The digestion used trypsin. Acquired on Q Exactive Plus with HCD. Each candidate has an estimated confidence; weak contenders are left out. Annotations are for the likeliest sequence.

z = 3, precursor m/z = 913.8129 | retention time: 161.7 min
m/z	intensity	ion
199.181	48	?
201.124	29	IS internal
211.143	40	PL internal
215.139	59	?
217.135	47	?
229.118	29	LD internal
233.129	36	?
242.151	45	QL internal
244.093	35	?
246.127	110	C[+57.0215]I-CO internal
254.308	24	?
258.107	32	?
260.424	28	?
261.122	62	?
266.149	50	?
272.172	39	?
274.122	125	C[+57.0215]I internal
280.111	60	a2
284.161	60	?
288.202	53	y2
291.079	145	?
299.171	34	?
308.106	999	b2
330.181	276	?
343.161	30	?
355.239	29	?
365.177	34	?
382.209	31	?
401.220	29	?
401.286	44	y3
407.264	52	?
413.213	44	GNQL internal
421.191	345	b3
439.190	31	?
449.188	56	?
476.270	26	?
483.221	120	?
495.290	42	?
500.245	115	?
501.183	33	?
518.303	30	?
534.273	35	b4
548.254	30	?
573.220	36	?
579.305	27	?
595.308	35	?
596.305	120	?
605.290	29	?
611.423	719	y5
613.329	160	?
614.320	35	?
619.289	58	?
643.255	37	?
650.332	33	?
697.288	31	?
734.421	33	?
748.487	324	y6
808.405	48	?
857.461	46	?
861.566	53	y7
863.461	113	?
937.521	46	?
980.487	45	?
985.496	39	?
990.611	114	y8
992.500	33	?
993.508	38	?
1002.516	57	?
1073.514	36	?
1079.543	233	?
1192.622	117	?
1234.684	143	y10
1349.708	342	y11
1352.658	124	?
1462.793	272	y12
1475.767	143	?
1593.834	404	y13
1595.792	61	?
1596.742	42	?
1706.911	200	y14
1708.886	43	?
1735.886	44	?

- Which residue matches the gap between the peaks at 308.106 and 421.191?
  Subtraction gives 113.085, which matches the residue mass of leucine or isoleucine (L/I) (113.084).

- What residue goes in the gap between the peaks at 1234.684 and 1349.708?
  The residue matching the gap of 115.024 is aspartate (D), residue mass 115.027.

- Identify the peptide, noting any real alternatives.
  1) FC[+57.0215]IISGNQLLMLDEDEIHPLLIR	0.99